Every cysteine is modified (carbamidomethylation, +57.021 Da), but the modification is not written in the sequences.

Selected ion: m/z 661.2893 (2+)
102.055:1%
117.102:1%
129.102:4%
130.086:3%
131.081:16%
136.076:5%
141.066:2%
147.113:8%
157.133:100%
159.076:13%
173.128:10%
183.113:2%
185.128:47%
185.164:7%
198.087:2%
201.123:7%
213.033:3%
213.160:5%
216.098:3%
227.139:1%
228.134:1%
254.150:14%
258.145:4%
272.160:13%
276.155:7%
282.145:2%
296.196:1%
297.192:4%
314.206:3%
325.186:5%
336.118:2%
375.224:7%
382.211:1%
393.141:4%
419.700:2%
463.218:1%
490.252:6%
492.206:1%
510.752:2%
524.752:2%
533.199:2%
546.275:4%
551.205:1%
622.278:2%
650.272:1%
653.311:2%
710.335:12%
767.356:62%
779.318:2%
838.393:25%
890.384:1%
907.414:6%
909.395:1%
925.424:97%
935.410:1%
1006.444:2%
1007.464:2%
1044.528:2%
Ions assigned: 102.055 Imm-E, 129.102 y1-H2O, 130.086 y1-NH3, 131.081 a2, 141.066 b2-H2O, 147.113 y1, 159.076 b2, 258.145 b3, 375.224 y3
Candidates:
1) TGVESDDENDLK 90%
Elemental formula: C52H84N14O26; Theoretical neutral mass: 1320.5681 Da; Precursor mass error: -3.1 ppm; Cleavages seen: 4 of 11; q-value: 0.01; Species: Danio rerio; Measured neutral mass: 1320.564 Da

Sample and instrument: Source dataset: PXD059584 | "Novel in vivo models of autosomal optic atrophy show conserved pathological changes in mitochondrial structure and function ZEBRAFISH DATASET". The sample material stems from Danio rerio. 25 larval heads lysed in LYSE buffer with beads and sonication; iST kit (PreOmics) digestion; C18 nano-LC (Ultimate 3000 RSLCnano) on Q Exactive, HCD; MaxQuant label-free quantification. Conditions of this sample: material: larval heads. Proteolytic enzyme: trypsin. Instrument used: Q Exactive. Multiply charged fragments may be listed at their singly charged m/z, since the data were charge-deconvoluted.